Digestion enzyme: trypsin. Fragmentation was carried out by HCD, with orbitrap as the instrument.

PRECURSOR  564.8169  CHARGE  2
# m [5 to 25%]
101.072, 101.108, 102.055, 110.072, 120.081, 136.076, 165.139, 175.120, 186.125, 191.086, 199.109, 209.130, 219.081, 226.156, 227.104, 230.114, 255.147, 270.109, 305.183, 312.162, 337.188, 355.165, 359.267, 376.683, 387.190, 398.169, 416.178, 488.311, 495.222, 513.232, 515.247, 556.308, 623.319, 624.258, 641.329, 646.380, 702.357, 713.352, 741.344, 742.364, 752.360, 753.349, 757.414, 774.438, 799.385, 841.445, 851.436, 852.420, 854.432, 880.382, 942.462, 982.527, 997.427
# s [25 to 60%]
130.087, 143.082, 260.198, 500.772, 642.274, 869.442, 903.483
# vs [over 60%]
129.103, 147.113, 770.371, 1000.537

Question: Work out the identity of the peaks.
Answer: y1 (147.11), y2 (260.20), y3 (359.27), y4 (488.31), y6 (646.38), y7 (774.44), y8 (903.48), y9 (1000.54), y9^2 (500.77), b2 (226.16), b6 (641.33), b7 (770.37), b8 (869.44), b9 (982.53), y1-H2O (129.10), y1-NH3 (130.09), y7-NH3 (757.41), b2-NH3 (209.13), b3-H2O (337.19), b6-H2O (623.32), b6-H2O^2 (312.16), b7-H2O (752.36), b7-NH3 (753.35), b7-H2O^2 (376.68), b8-H2O (851.44), b8-NH3 (852.42), a1 (101.11), a8 (841.45), parent-NH3^2 (556.31), internal PE-CO (199.11), internal PE (227.10), internal PEQ (355.17), internal GTEV (387.19), internal EQGT (416.18), internal PEQGT (513.23), internal PEQGTE (642.27), Imm-Q (101.07), Imm-E (102.06)

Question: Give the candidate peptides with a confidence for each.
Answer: KPEQGTEVLK (99%)

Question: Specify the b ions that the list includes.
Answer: b2, b6, b7, b8 and b9.